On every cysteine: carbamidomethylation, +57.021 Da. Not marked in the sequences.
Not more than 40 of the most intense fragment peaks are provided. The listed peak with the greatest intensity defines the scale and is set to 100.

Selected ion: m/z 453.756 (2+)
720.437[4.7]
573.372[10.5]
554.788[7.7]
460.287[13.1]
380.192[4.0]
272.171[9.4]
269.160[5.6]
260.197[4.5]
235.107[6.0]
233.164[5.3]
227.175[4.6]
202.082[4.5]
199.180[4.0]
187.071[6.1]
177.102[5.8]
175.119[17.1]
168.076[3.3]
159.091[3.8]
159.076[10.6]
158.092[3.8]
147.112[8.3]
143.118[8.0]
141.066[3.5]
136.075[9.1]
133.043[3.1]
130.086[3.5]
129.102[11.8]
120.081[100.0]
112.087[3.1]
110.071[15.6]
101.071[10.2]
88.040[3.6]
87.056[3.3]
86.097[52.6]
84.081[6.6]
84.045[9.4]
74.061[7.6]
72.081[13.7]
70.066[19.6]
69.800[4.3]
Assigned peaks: y1 +R at 175.119 | y4 +TLA at 460.287 | y5 +L at 573.372 | y6 +F at 720.437 | b2 +DA at 187.071 | y1-17 at 158.092 | a1 at 88.040 | a2 at 159.076 | imm T at 74.061 | imm L/I at 86.097 | imm R-17 at 112.087 | imm F at 120.081
Proposed peptide: DAFLTLAR
Chance of being right: 55%
Not ruled out: GEFILATR, probability 40%
More than one sequence is compatible with the scan.
Neutral mass: 905.497 Da

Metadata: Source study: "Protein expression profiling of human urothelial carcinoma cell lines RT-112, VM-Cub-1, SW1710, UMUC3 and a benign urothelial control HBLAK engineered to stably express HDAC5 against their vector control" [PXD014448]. The sample was prepared from Homo sapiens. The sample: strain: SW1710; material: cultured cells; genotype: HDAC5 overexpression (lentiviral); health: urothelial carcinoma; medium: DMEM GlutaMAX with 10% fetal calf serum. The protease here was trypsin. The measurements used Q Exactive as the mass spectrometer and HCD for fragmentation.